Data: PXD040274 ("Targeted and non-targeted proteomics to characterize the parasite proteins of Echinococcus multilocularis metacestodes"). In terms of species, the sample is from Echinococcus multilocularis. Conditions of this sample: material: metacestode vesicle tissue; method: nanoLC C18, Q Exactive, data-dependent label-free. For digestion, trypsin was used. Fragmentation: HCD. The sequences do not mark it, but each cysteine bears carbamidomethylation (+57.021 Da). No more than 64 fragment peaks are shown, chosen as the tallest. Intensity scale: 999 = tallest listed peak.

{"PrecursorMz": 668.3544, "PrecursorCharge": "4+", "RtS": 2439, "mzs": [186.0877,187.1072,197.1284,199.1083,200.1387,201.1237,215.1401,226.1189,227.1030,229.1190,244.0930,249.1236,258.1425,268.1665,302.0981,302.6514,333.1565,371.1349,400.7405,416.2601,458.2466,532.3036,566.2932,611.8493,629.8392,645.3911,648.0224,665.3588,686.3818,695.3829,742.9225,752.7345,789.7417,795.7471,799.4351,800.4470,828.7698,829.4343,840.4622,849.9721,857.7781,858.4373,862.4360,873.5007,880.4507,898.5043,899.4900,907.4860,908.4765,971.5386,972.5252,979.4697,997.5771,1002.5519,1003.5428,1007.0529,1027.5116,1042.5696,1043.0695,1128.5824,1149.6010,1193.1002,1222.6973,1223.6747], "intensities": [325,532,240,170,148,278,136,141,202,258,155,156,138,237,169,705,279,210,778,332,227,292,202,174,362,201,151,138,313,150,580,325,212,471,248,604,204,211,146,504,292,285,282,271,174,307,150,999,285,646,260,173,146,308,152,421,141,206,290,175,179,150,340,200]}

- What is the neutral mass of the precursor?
  The expression (m/z − 1.00728) × 4 evaluates to 2669.388 Da.

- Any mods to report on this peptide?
  Negative.

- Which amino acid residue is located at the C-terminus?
  R, that is, arginine.

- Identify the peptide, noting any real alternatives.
  VSVEGDAAKDVDLLTLEDIRDQIR (almost certain, 99%)

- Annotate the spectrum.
  416.2601: y3
400.7405: y6 2+
629.8392: y10 2+
686.3818: y11 2+
742.9225: y12 2+
800.4470: y13 2+
849.9721: y14 2+
907.4860: y15 2+
971.5386: y16 2+
648.0224: y16 3+
1007.0529: y17 2+
1042.5696: y18 2+
695.3829: y18 3+
1128.5824: y20 2+
752.7345: y20 3+
795.7471: y21 3+
828.7698: y22 3+
857.7781: y23 3+
187.1072: b2
1027.5116: y8-NH3
268.1665: b3-H2O
197.1284: int LT-H2O
200.1387: int AK
201.1237: int VE-CO
215.1401: int LT
229.1190: int VE
244.0930: int DQ
302.0981: int EGD
1043.0695: y18 2+ M+1

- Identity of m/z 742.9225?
  For m/z 742.9225, the assignment is y12 2+: the last 12 residues (LLTLEDIRDQIR), charge 2+.

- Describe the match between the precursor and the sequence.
  m/z calculated: 668.3541. Resulting error: +0.5 ppm.

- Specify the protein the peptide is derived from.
  26S proteasome regulatory subunit RPN3 (EmuJ_000395500, A0A068Y3Q4), residues 23 to 46.

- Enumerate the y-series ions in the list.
  y3, y6, y10, y11, y12, y13, y14, y15, y16, y17, y18, y20, y21, y22 and y23.